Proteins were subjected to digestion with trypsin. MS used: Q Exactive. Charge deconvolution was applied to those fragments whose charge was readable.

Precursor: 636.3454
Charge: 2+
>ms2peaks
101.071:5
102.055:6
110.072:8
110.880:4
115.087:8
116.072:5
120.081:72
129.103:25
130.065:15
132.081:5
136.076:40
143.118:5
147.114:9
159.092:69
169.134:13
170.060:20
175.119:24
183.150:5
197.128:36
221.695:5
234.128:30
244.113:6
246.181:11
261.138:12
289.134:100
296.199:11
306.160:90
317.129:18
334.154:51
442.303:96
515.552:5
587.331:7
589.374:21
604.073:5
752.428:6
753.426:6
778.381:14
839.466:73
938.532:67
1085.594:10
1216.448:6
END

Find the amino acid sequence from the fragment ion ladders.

In neutral form, the 2+ precursor at m/z 636.3454 has a mass of 1270.676 Da.

With water plus a proton (19.018) as the starting point, the y ladder from the C-terminus reads:
y1 147.114: +128.096 = K
y2 246.181: +99.067 = V
y4 442.303: +196.122 = possibly P + V
y5 589.374: +147.071 = F
y6 752.428: +163.054 = Y
y7 839.466: +87.038 = S
y8 938.532: +99.066 = V
y9 1085.594: +147.062 = F
Interval from the last y ion to the full peptide (MH+): 186.09 = W

These steps get as far as WFVSYF(196.122 Da)VK, leaving the gaps open.

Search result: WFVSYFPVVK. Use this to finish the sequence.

196.122 Da is PV, whose residues add up to 196.121.
Calculated mass 1270.675 Da; observed 1270.676 Da.

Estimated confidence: almost certain
Peak assignments:
120.081	Imm-F
129.103	y1-H2O
136.076	Imm-Y
147.114	y1
159.092	Imm-W
169.134	PV-CO internal
197.128	PV internal
246.181	y2
296.199	PVV internal
306.160	a2
334.154	b2
442.303	y4
589.374	y5
752.428	y6
839.466	y7
938.532	y8
1085.594	y9